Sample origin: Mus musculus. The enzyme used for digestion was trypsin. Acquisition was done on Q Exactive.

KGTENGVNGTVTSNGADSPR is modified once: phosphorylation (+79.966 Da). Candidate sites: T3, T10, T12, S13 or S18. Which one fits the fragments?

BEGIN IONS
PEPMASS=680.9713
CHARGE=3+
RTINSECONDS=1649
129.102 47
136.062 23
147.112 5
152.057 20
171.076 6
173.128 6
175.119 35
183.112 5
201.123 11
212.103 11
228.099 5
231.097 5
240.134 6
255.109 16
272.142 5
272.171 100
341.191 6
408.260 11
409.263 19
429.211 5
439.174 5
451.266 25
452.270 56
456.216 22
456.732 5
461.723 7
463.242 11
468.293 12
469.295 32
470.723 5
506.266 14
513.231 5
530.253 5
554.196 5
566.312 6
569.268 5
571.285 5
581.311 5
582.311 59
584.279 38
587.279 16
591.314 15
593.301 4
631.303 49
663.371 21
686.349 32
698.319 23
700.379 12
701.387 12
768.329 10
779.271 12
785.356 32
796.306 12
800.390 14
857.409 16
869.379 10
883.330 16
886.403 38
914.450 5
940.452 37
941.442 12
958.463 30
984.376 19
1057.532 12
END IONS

The modification is placed on S18, which gives KGTENGVNGTVTSNGADS(ph)PR. A fit to y(3) at 439.174, y(4) at 554.196 and y(7) at 796.306 is obtained with S18 and not with S13. Ion(s) y(3) at 439.174, y(7) at 796.306 and y(8) at 883.330: match for S18, no match for T12. With the modification on S18 there is a fit to y(8) at 883.330, b(10) at 958.463 and y(9) at 984.376; with it on T10 there is not.

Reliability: 99%
Fragment matches: y(1) 175.12, y(2) 272.17, y(3) 439.17, y(4) 554.20, y(7) 796.31, y(8) 883.33, y(9) 984.38, b(5) 530.25, b(6) 587.28, b(7) 686.35, b(8) 800.39, b(9) 857.41, b(9) 2+ 429.21, b(10) 958.46, b(11) 1057.53, y(3)-H3PO4 341.19, y(4)-H3PO4 456.22, y(6)-H3PO4 584.28, y(7)-H3PO4 698.32, y(7)-NH3 779.27, y(8)-H3PO4 785.36, y(9)-H3PO4 886.40, b(5)-NH3 513.23, b(6)-H2O 569.27, b(10)-H2O 940.45, b(10)-NH3 941.44, b(10)-H2O 2+ 470.72, b(12)-NH3 2+ 571.29, int TV-CO 173.13, int TV-H2O 183.11, int TV 201.12, int TE 231.10